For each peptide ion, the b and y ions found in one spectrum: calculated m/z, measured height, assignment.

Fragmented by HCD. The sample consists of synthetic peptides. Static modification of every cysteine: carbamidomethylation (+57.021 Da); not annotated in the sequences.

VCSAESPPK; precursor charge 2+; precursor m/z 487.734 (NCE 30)
147.1128  6 [y1]
244.1656  8 [y2]
260.1064  31 [b2]
341.2183  47 [y3]
347.1384  3 [b3]
428.2504  21 [y4]
438.2000  37 [y8(2+)]
557.2930  10 [y5]
628.3301  16 [y6]
715.3621  100 [y7]
875.3928  36 [y8]

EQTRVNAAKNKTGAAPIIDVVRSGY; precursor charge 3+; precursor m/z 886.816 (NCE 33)
182.0812  4 [y1]
258.1085  2 [b2]
398.2034  1 [y7(2+)]
482.2358  5 [y4]
499.7725  2 [b9(2+)]
515.2573  5 [b4]
556.7940  8 [b10(2+)]
559.8138  4 [y10(2+)]
581.3042  5 [y5]
614.3256  3 [b5]
620.8415  13 [b11(2+)]
671.3653  17 [b12(2+)]
680.3726  27 [y6]
699.8760  5 [b13(2+)]
728.3686  5 [b6]
735.3946  16 [b14(2+)]
770.9131  54 [b15(2+)]
773.9330  4 [y15(2+)]
795.3995  14 [y7]
799.4057  7 [b7]
819.4395  3 [b16(2+)]
870.4428  25 [b8]
875.9816  4 [b17(2+)]
908.4836  17 [y8]
990.0370  4 [b19(2+)]
998.5378  25 [b9]
1021.5677  7 [y9]
1112.5807  11 [b10]
1118.6205  100 [y10]
1189.6576  22 [y11]
1240.6757  2 [b11]
1260.6947  10 [y12]
1317.7162  30 [y13]
1418.7638  23 [y14]
1540.8190  3 [b15]

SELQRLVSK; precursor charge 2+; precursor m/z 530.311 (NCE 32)
147.1128  38 [y1]
217.0819  61 [b2]
234.1448  100 [y2]
307.6665  10 [b5(2+)]
330.1660  7 [b3]
333.2133  13 [y3]
364.2085  7 [b6(2+)]
365.7321  4 [y6(2+)]
422.2742  54 [y7(2+)]
446.2973  5 [y4]
457.2587  2 [b8(2+)]
458.2245  1 [b4]
486.7955  17 [y8(2+)]
602.3984  18 [y5]
614.3256  31 [b5]
727.4097  41 [b6]
730.4570  41 [y6]
826.4781  97 [b7]
843.5411  62 [y7]
913.5101  34 [b8]
972.5837  2 [y8]

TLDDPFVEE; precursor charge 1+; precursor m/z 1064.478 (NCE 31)
215.1390  37 [b2]
277.1030  18 [y2]
330.1660  23 [b3]
445.1929  64 [b4]
542.2457  37 [b5]
620.2926  100 [y5]
689.3141  92 [b6]
788.3825  75 [b7]

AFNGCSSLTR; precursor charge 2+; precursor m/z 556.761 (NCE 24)
175.1190  6 [y1]
219.1128  39 [b2]
276.1666  10 [y2]
333.1557  12 [b3]
362.1763  3 [y6(2+)]
389.2507  6 [y3]
390.1772  8 [b4]
447.7085  42 [y8(2+)]
476.2827  12 [y4]
521.2427  18 [y9(2+)]
550.2078  4 [b5]
563.3148  31 [y5]
723.3454  22 [y6]
780.3669  64 [y7]
894.4098  100 [y8]